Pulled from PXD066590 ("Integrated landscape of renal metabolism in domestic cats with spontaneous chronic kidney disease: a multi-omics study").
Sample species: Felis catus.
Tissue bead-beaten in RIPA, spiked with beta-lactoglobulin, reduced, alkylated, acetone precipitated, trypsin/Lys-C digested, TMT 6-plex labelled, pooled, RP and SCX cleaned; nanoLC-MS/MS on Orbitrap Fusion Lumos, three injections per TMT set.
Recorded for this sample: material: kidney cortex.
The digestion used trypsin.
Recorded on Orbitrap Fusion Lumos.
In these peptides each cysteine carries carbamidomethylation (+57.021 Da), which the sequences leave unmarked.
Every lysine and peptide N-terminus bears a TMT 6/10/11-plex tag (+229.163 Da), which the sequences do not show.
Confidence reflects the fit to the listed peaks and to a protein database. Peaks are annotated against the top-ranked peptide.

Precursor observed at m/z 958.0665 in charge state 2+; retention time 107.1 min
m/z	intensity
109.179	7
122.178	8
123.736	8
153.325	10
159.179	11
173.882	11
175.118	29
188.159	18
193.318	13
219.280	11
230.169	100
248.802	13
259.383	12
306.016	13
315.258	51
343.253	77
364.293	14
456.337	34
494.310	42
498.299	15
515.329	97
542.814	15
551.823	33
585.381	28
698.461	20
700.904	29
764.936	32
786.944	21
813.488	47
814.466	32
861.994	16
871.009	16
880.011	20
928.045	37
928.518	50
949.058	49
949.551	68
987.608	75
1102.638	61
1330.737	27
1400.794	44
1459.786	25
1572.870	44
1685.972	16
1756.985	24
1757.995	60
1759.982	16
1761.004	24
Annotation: 175.118 [y(1)], 515.329 [y(4)], 987.608 [y(6)], 494.310 [y(6)²⁺], 1102.638 [y(7)], 551.823 [y(7)²⁺], 1330.737 [y(9)], 1459.786 [y(10)], 1572.870 [y(11)], 786.944 [y(11)²⁺], 343.253 [b(1)], 456.337 [b(2)], 585.381 [b(3)], 698.461 [b(4)], 813.488 [b(5)], 928.518 [b(6)], 1400.794 [b(8)], 700.904 [b(8)²⁺], 764.936 [b(9)²⁺], 814.466 [b(10)²⁺], 871.009 [b(11)²⁺], 498.299 [y(4)-NH3], 542.814 [y(7)-H2O²⁺], 861.994 [b(11)-H2O²⁺], 315.258 [a(1)], 949.058 [precursor-H2O²⁺], 949.551 [precursor-NH3²⁺], 230.169 [whole tag]
Proposed peptides:
#1 IIELDDKDQVIR (confidence 0.99)
Elemental formula: C79[13C]8H149N19[15N]2O26; Precursor error: -0.4 ppm; Share of listed intensity explained: 77%; Backbone bonds with an ion: 10 of 11; Source protein: gamma-butyrobetaine dioxygenase (BBOX1, A0ABI7XT10); Order taken from the database: K7-D8